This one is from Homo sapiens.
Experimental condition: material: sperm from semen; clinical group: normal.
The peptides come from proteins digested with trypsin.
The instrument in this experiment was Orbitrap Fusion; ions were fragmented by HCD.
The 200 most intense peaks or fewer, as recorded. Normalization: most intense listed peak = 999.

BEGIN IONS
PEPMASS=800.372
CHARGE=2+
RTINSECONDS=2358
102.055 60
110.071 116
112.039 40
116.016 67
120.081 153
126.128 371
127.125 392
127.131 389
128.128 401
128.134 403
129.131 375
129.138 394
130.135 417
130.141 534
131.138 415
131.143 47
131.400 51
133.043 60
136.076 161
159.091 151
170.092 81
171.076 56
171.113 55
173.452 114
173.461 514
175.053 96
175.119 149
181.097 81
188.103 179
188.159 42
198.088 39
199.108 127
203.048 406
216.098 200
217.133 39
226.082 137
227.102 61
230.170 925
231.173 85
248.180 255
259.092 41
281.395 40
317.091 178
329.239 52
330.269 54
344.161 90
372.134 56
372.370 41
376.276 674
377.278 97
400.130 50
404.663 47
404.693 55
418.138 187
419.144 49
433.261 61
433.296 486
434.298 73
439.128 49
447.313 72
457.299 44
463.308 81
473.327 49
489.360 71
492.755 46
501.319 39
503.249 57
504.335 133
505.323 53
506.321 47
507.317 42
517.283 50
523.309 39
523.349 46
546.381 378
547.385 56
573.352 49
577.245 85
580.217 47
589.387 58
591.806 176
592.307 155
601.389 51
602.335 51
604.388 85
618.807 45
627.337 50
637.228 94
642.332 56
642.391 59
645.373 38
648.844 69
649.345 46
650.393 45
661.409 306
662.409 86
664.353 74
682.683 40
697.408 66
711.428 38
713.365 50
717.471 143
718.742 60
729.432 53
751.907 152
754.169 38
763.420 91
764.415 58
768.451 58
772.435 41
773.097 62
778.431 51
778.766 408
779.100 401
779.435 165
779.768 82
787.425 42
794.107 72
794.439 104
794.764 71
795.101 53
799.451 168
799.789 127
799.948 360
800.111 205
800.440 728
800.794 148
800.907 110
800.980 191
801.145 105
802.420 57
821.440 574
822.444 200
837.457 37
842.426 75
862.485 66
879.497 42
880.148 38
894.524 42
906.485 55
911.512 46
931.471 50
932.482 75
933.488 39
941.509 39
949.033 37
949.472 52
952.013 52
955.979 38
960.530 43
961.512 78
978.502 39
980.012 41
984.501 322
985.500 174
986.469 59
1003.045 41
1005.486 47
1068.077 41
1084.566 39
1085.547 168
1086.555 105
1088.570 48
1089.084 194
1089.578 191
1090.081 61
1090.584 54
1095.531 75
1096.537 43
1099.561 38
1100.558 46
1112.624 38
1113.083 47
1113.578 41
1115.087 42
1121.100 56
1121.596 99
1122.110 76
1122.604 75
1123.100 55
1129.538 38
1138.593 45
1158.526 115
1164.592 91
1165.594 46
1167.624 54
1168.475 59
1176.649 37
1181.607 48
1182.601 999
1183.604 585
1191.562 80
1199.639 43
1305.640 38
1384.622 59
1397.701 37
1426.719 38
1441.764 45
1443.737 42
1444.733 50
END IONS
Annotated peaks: 1182.601: y8, 230.170: cleaved tag, 376.276: y1, 1183.604: y8 iso1, 821.440: y5, 130.141: reporter ion, 433.296: y2, 130.135: reporter ion, 131.138: reporter ion, 203.048: b1, 128.134: reporter ion, 128.128: reporter ion, 129.138: reporter ion, 127.125: reporter ion, 127.131: reporter ion, 546.381: y3, 129.131: reporter ion, 126.128: reporter ion, 984.501: y6, 661.409: y4, 822.444: y5 iso1, 418.138: b3, 317.091: b2, 591.806: y8++, 985.500: y6 iso1, 1085.547: y7, 136.076: imm. Y, 592.307: y8++ iso1, 1086.555: y7 iso1, 377.278: y1 iso1, 175.053: a1, 637.228: internal PTYC[Carbamidomethyl]D, 1164.592: y8-H2O, 662.409: y4 iso1, 231.173: cleaved tag iso1, 434.298: y2 iso1, 133.043: imm. C(cam), 642.332: y9++, 547.385: y3 iso1, 400.130: b3-H2O, 419.144: b3 iso1, 439.128: internal YC[Carbamidomethyl]D, 131.143: reporter ion, 492.755: y6++, 1165.594: y8-H2O iso1, 1397.701: y10
Candidates: {"[Acetyl]-C[Carbamidomethyl]NTPTYC[Carbamidomethyl]DLGK[TMT6plex]": "99%"}
Modified residues: acetylation on the N-terminus, carbamidomethylation on C1, carbamidomethylation on C7 and a TMT 6/10/11-plex tag on K11 | Formula: C64[13C]4H107N16[15N]O23S2 | Calculated mass: 1598.7272 Da | Matched intensity: 49% | Bonds covered: 10 of 10 | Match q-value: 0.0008 | Protein's organism: Homo sapiens | Neutral mass: 1598.729 Da | Order not shown by the fragments: none